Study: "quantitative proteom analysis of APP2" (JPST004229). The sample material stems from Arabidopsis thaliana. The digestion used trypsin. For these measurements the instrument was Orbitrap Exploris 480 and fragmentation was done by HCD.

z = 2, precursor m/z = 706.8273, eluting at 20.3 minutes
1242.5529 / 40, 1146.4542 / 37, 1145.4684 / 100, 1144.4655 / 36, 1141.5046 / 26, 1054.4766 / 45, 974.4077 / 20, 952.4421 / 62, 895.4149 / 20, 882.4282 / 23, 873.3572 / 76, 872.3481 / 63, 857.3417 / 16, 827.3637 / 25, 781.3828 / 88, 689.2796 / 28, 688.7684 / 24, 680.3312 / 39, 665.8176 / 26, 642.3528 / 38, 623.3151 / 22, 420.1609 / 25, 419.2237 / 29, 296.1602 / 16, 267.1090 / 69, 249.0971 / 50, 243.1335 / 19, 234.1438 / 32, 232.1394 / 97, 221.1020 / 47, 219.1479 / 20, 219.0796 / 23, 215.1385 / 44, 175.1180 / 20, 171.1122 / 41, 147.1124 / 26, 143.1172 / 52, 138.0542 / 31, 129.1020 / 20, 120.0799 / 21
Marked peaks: imm. F at 120.0799 | y1-H2O at 129.1020 | y1 at 147.1124 | a2 at 215.1385 | y2 at 234.1438 | b2 at 243.1335 | b3-H2O at 296.1602 | y4 at 419.2237 | y6 at 623.3151 | y7 at 680.3312 | y9 at 895.4149 | y10 at 952.4421
Best match: ELAM(ox)GSQGGFGQSK
Probability: 99%
PTMs: oxidation on M4
Molecular formula: C58H93N17O22S
Precursor mass error: -0.1 ppm
Share of listed intensity explained: 23%
Neutral mass: 1411.640 Da
Probably mixed in: AVTSGDTPYTSASR [z=2] - b2 at 171.1122 | y1 at 175.1180 | y7 at 781.3828 | y8 at 882.4282 | y10 at 1054.4766 | y11 at 1141.5046 | y12 at 1242.5529